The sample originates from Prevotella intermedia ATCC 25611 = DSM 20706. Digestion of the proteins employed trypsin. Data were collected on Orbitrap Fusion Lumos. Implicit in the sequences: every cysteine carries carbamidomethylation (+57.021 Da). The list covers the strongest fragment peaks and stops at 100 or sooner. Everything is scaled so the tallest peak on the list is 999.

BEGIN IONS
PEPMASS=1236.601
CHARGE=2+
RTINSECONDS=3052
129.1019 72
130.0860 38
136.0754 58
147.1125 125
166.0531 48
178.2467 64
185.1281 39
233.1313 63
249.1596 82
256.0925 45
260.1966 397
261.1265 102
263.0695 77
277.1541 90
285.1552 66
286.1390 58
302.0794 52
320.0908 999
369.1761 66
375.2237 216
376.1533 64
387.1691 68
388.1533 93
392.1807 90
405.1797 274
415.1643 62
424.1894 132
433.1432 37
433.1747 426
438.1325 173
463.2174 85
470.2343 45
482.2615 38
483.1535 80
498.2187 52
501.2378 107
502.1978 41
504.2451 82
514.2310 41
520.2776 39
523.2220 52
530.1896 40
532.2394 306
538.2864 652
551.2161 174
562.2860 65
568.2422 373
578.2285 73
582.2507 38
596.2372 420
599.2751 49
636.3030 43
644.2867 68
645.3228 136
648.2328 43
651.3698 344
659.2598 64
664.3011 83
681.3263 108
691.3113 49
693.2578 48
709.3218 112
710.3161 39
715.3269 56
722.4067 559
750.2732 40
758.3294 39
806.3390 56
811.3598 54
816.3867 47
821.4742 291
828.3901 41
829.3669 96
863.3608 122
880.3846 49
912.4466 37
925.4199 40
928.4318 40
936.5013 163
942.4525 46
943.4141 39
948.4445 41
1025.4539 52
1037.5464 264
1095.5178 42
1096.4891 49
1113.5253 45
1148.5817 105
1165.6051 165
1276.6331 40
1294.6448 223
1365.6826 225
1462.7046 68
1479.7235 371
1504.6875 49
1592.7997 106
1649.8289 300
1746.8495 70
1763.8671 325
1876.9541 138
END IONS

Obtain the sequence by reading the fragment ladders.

Charge 2+ and m/z 1236.601 put the neutral mass of the precursor at 2471.187 Da.

y series, C-terminal end first, starting from the mass of water plus a proton (19.018):
y1 147.1125: +128.0947 = K
y2 260.1966: +113.0841 = L/I
y3 375.2237: +115.0271 = D
y4 538.2864: +163.0627 = Y
y5 651.3698: +113.0834 = L/I
y6 722.4067: +71.0369 = A
y7 821.4742: +99.0675 = V
y8 936.5013: +115.0271 = D
y9 1037.5464: +101.0451 = T
y10 1165.6051: +128.0587 = Q
y11 1294.6448: +129.0397 = E
y12 1365.6826: +71.0378 = A
y13 1479.7235: +114.0409 = N
y14 1592.7997: +113.0762 = L/I
y15 1649.8289: +57.0292 = G
y16 1763.8671: +114.0382 = N
y17 1876.9541: +113.0870 = L/I
What remains between the final y ion and the whole peptide (MH+)? 595.24 = a stretch of undetermined residues

The b-ion series, read from the N-terminus, with a start of 1.007 (one proton):
b? 320.0908: +319.0835 = a stretch of undetermined residues
b? 433.1747: +113.0839 = L/I
b? 596.2372: +163.0625 = Y
b? 709.3218: +113.0846 = L/I
b? 880.3846: +171.0628 = tentatively G + N, order unknown

Sequence with mass gaps: [gap 319.0835]LYLNGLNAEQTDVALYDLK. I and L are not distinguished.

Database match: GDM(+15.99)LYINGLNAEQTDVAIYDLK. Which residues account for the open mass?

GDM(+15.99) accounts for the 319.0835 gap (calc. 319.084).
The whole peptide comes to 2471.189 Da, against 2471.187 measured.

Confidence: secure, 99%
Ions assigned: [(147.11, "y1"), (260.20, "y2"), (375.22, "y3"), (538.29, "y4"), (651.37, "y5"), (722.41, "y6"), (821.47, "y7"), (936.50, "y8"), (1037.55, "y9"), (1165.61, "y10"), (1294.64, "y11"), (1365.68, "y12"), (1479.72, "y13"), (1592.80, "y14"), (1649.83, "y15"), (1763.87, "y16"), (1876.95, "y17"), (320.09, "b3"), (433.17, "b4"), (596.24, "b5"), (709.32, "b6"), (880.38, "b8"), (129.10, "y1-H2O"), (130.09, "y1-NH3"), (520.28, "y4-H2O"), (1148.58, "y10-NH3"), (1276.63, "y11-H2O"), (1462.70, "y13-NH3"), (1746.85, "y16-NH3"), (256.09, "b3-CH4SO"), (302.08, "b3-H2O"), (369.18, "b4-CH4SO"), (415.16, "b4-H2O"), (532.24, "b5-CH4SO"), (578.23, "b5-H2O"), (645.32, "b6-CH4SO"), (691.31, "b6-H2O"), (806.34, "b7-NH3"), (816.39, "b8-CH4SO"), (863.36, "b8-NH3"), (405.18, "a4"), (568.24, "a5"), (681.33, "a6"), (185.13, "int. AI"), (233.13, "int. M(+15.99)L-CO"), (249.16, "int. LY-CO"), (261.13, "int. M(+15.99)L"), (263.07, "int. DM(+15.99)"), (277.15, "int. LY"), (285.16, "int. ING"), (286.14, "int. DVA"), (376.15, "int. DM(+15.99)L"), (392.18, "int. IYD"), (424.19, "int. M(+15.99)LY"), (463.22, "int. AIYD"), (136.08, "immonium Y")]